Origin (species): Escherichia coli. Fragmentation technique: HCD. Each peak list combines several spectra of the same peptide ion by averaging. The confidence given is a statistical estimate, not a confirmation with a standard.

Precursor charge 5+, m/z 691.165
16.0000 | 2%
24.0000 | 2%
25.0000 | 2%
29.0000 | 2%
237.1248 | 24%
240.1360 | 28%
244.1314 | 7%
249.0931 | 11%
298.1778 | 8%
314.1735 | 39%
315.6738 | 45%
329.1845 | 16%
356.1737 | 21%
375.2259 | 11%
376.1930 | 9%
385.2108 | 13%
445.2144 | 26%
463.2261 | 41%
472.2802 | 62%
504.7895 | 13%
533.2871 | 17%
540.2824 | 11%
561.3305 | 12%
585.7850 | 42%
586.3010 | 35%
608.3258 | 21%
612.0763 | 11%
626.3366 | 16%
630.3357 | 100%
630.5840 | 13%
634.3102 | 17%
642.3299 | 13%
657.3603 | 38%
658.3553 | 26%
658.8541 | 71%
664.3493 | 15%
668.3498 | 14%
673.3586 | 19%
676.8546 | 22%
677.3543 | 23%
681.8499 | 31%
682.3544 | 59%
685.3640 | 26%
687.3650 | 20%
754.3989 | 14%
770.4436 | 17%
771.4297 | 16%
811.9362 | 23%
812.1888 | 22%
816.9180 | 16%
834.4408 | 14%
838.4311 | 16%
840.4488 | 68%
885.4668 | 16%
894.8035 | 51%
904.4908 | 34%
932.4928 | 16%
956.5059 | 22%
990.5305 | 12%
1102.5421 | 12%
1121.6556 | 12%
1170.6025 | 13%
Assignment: AHFTKPNIVIKPN(deam)ANSRPTGDTTGYLANPKEV
Confidence: weak, 50%
Other possibilities: AHFTKPNIVIKPNAN(deam)SRPTGDTTGYLANPKEV - weak, 40%
Protein: Anaerobic dimethyl sulfoxide reductase chain B (dmsB, P18776); Taxon: Escherichia coli
Marked peaks under the best match: b_24+++ = 840.4488; y_4 = 472.2802; b_25+++ = 894.8035; y_6 = 657.3603; y_6 13C = 658.3553; y_27+++ = 956.5059; b_3 = 356.1737; y_7 = 770.4436; b_26+++ = 932.4928; y_6++ = 329.1845; b_9++ = 504.7895; b_10 = 1121.6556; y_9 = 990.5305; b_10++ = 561.3305; y_3 = 375.2259